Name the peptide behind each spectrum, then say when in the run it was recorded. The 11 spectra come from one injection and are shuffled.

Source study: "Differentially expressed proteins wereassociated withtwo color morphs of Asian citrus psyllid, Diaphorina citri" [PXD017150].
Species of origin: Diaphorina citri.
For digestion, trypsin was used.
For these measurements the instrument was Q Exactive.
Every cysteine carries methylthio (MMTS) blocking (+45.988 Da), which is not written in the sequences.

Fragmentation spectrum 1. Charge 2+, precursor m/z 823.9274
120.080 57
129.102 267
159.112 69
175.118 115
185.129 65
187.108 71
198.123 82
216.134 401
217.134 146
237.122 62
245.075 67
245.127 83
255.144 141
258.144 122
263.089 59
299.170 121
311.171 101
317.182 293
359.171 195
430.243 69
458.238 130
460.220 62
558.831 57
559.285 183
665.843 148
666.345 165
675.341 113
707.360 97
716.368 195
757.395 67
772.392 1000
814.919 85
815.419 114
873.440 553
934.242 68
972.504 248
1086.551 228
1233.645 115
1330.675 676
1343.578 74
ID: SKTPFNVTPGSEQVR
Probability correct: 0.99
Ion assignments:
- 120.080: imm(F)
- 175.118: y1
- 198.123: b2-H2O
- 216.134: b2
- 217.134: internal-PF-CO
- 245.127: internal-PF
- 299.170: b3-H2O
- 317.182: b3
- 359.171: internal-PFN
- 458.238: internal-PFNV
- 460.220: internal-TPFN
- 559.285: internal-PFNVT
- 665.843: y12++
- 666.345: y12++ 13C
- 675.341: b6
- 707.360: y13-H2O++
- 716.368: y13++
- 757.395: b7-NH3
- 772.392: y7
- 814.919: p-H2O++
- 815.419: p-NH3++
- 873.440: y8
- 972.504: b9
- 1086.551: y10
- 1330.675: y12
tR = 26.6 min

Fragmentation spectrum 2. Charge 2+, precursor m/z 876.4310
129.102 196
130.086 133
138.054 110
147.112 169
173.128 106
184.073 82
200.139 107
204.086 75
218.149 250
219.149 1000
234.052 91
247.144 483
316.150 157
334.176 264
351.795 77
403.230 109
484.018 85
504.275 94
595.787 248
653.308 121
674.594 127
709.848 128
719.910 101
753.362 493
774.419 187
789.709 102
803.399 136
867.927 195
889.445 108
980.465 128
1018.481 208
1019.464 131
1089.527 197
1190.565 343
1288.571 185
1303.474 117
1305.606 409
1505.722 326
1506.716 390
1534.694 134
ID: FVSLDTAEDRNTGQAK
Probability correct: 0.99
Ion assignments:
- 129.102: y1-H2O
- 130.086: y1-NH3
- 147.112: y1
- 200.139: y2-H2O
- 218.149: y2
- 219.149: a2
- 247.144: b2
- 316.150: internal-SLD
- 334.176: b3
- 403.230: y4
- 504.275: y5
- 595.787: y11++
- 653.308: y12++
- 709.848: y13++
- 753.362: y14++
- 774.419: y7
- 867.927: p-NH3++
- 889.445: y8
- 1018.481: y9
- 1089.527: y10
- 1190.565: y11
- 1288.571: y12-NH3
- 1305.606: y12
- 1505.722: y14
- 1506.716: a14
- 1534.694: b14
tR = 23.9 min

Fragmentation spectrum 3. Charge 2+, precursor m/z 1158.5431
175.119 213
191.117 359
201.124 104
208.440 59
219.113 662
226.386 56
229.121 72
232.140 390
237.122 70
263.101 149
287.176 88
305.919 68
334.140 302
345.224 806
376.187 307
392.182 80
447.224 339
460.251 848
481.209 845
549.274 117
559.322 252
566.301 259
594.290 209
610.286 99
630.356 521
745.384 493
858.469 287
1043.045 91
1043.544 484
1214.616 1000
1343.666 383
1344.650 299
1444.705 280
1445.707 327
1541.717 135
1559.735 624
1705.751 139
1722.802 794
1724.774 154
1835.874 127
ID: FAFDIYDTEGNGQIDAVDLGR
Probability correct: 0.98
Ion assignments:
- 175.119: y1
- 191.117: a2
- 219.113: b2
- 232.140: y2
- 263.101: internal-FD
- 334.140: internal-AFD
- 345.224: y3
- 376.187: internal-FDI
- 392.182: internal-DIY
- 447.224: internal-AFDI
- 460.251: y4
- 481.209: b4
- 559.322: y5
- 566.301: a5
- 594.290: b5
- 630.356: y6
- 745.384: y7
- 858.469: y8
- 1043.544: y10
- 1214.616: y12
- 1343.666: y13
- 1444.705: y14
- 1445.707: y14 13C
- 1541.717: y15-H2O
- 1559.735: y15
- 1705.751: y16-NH3
- 1722.802: y16
- 1835.874: y17
tR = 69.3 min

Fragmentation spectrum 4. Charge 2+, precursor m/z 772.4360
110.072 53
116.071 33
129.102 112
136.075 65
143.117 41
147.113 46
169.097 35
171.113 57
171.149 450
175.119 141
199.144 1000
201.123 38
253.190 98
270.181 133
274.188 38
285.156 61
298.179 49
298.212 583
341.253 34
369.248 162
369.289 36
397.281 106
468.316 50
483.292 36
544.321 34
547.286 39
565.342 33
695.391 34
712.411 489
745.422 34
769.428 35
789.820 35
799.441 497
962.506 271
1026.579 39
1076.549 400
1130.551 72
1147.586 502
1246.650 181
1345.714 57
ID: VVVVANYSPAGNVVR
Probability correct: 0.99
Ion assignments:
- 136.075: imm(Y)
- 143.117: internal-VA-CO
- 169.097: internal-PA
- 171.113: internal-VA
- 171.149: a2
- 175.119: y1
- 199.144: b2
- 270.181: internal-VVA
- 274.188: y2
- 285.156: internal-VAN
- 298.212: b3
- 369.248: internal-VVVA
- 397.281: b4
- 468.316: b5
- 544.321: y5
- 712.411: y7
- 745.422: b7
- 799.441: y8
- 962.506: y9
- 1076.549: y10
- 1130.551: y11-NH3
- 1147.586: y11
- 1246.650: y12
- 1345.714: y13
tR = 38.8 min

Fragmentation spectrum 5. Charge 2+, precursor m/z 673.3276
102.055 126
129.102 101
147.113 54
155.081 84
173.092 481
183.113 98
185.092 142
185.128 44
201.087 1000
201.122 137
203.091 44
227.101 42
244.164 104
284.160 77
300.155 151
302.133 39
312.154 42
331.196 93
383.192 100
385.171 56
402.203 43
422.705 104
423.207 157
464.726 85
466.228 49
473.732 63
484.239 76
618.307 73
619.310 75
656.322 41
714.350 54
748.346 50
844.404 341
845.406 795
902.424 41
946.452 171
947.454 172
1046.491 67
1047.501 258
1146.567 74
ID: AEVTTPEGTESPK
Probability correct: 0.99
Ion assignments:
- 102.055: imm(E)
- 129.102: y1-H2O
- 147.113: y1
- 173.092: a2
- 183.113: internal-VT-H2O
- 185.092: internal-SP
- 201.087: b2
- 201.122: internal-VT
- 227.101: internal-PE
- 244.164: y2
- 300.155: b3
- 331.196: y3
- 383.192: b4-H2O
- 385.171: internal-TPEG
- 422.705: y8++
- 484.239: b5-H2O
- 618.307: y6
- 844.404: y8
- 1046.491: y10
tR = 15.5 min

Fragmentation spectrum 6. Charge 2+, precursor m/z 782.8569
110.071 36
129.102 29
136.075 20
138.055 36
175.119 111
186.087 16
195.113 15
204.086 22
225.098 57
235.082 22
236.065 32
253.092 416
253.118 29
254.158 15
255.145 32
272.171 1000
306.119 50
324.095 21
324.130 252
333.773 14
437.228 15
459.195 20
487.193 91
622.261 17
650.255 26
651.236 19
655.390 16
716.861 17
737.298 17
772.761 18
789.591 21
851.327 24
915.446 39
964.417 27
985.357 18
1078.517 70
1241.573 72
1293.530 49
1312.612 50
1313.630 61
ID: DHAYYSNIVDDPR
Probability correct: 0.99
Ion assignments:
- 110.071: imm(H)
- 136.075: imm(Y)
- 175.119: y1
- 225.098: a2
- 235.082: b2-H2O
- 253.092: b2
- 254.158: y2-H2O
- 255.145: y2-NH3
- 272.171: y2
- 306.119: b3-H2O
- 324.130: b3
- 459.195: a4
- 487.193: b4
- 622.261: a5
- 650.255: b5
- 851.327: b7
- 915.446: y8
- 964.417: b8
- 1078.517: y9
- 1241.573: y10
- 1293.530: b11
- 1312.612: y11
tR = 31.6 min

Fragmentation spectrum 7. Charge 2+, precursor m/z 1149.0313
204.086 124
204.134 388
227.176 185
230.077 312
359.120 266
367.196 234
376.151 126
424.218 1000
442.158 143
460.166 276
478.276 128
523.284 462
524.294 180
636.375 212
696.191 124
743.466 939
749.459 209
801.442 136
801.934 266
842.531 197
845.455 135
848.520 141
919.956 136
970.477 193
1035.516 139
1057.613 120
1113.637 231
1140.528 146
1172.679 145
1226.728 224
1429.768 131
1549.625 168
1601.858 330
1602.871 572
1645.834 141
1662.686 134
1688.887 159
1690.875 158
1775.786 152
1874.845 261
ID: NDETCSPYDLGHAVLLVGYGK
Probability correct: 0.99
Ion assignments:
- 204.134: y2
- 227.176: internal-LL
- 230.077: b2
- 359.120: b3
- 367.196: y3
- 376.151: internal-PYD
- 424.218: y4
- 442.158: b4-H2O
- 460.166: b4
- 523.284: y5
- 636.375: y6
- 696.191: b6
- 749.459: y7
- 801.442: y15++
- 848.520: y8
- 1113.637: y11
- 1140.528: p-NH3++
- 1226.728: y12
- 1601.858: y15
- 1602.871: y15 13C
- 1688.887: y16
tR = 68.7 min

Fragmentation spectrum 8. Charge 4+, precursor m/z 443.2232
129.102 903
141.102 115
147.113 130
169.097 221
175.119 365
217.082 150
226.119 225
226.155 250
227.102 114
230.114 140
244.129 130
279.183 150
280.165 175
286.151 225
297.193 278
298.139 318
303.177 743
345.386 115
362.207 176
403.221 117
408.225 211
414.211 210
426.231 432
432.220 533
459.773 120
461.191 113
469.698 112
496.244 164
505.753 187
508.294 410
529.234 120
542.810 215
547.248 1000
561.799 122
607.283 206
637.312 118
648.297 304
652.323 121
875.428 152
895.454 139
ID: KPAEPEDKNLTDEQR
Probability correct: 0.99
Ion assignments:
- 141.102: internal-PA-CO
- 169.097: internal-PA
- 175.119: y1
- 217.082: internal-TD
- 226.155: b2
- 227.102: internal-EP
- 244.129: internal-DK
- 279.183: b3-H2O
- 280.165: b3-NH3
- 286.151: y2-NH3
- 297.193: b3
- 298.139: internal-PAE
- 303.177: y2
- 408.225: b4-H2O
- 414.211: y3-H2O
- 426.231: b4
- 432.220: y3
- 496.244: b9-H2O++
- 529.234: y4-H2O
- 547.248: y4
- 561.799: b10++
- 648.297: y5
- 652.323: b6
- 875.428: y7
- 895.454: b8
tR = 11.7 min

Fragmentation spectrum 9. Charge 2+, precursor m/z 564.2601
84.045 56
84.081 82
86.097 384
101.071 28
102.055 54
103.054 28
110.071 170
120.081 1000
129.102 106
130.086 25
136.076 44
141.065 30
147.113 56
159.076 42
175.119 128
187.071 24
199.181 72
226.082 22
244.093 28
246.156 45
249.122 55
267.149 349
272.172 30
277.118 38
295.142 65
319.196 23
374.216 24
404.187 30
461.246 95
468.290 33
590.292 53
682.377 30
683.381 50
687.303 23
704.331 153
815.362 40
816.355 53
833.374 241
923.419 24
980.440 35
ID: FFENESQAR
Probability correct: 0.99
Ion assignments:
- 84.045: imm(E-H2O)
- 101.071: imm(Q)
- 102.055: imm(E)
- 120.081: imm(F)
- 175.119: y1
- 226.082: internal-EN-H2O
- 244.093: internal-EN
- 246.156: y2
- 249.122: internal-FE-CO
- 267.149: a2
- 277.118: internal-FE
- 295.142: b2
- 374.216: y3
- 461.246: y4
- 590.292: y5
- 687.303: y6-NH3
- 704.331: y6
- 815.362: y7-H2O
- 833.374: y7
- 980.440: y8
tR = 20.2 min

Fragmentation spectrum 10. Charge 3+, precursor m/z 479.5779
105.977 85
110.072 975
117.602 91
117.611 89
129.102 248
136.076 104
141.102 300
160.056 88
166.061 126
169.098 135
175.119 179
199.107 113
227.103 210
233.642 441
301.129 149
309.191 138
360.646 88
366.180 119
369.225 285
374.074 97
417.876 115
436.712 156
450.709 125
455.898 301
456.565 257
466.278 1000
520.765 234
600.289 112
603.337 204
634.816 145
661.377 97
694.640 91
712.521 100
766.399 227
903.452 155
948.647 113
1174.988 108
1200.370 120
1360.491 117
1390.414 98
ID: APEVHHYHPPPR
Probability correct: 0.99
Ion assignments:
- 110.072: imm(H)
- 136.076: imm(Y)
- 141.102: a2
- 169.098: b2
- 175.119: y1
- 199.107: internal-PE-CO
- 227.103: internal-PE
- 233.642: y4++
- 301.129: internal-HY
- 366.180: internal-EVH
- 369.225: y3
- 455.898: y11+++
- 466.278: y4
- 520.765: y8++
- 600.289: internal-PEVHH
- 603.337: y5
- 634.816: y10++
- 766.399: y6
- 903.452: y7
tR = 11.5 min

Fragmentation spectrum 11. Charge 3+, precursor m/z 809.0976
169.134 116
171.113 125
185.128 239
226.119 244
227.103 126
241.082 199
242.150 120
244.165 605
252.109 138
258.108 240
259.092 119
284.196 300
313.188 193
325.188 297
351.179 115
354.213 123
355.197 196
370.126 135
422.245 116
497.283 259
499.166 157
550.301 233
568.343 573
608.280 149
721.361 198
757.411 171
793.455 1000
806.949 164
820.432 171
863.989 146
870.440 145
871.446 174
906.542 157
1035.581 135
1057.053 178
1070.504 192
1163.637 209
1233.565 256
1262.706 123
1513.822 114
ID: ALQEEELVGGHVQEIPQPVQPK
Probability correct: 0.99
Ion assignments:
- 185.128: b2
- 226.119: internal-PQ
- 241.082: internal-EE-H2O
- 242.150: internal-LQ
- 244.165: y2
- 252.109: internal-GGH
- 258.108: internal-QE
- 259.092: internal-EE
- 313.188: b3
- 325.188: internal-QPV
- 351.179: internal-VGGH
- 354.213: y3-H2O
- 355.197: y3-NH3
- 550.301: internal-PQPVQ
- 568.343: y5
- 757.411: y14++
- 793.455: y7
- 806.949: y15++
- 906.542: y8
- 1035.581: y9
- 1057.053: y19++
- 1163.637: y10
- 1262.706: y11
- 1513.822: y14
tR = 43.3 min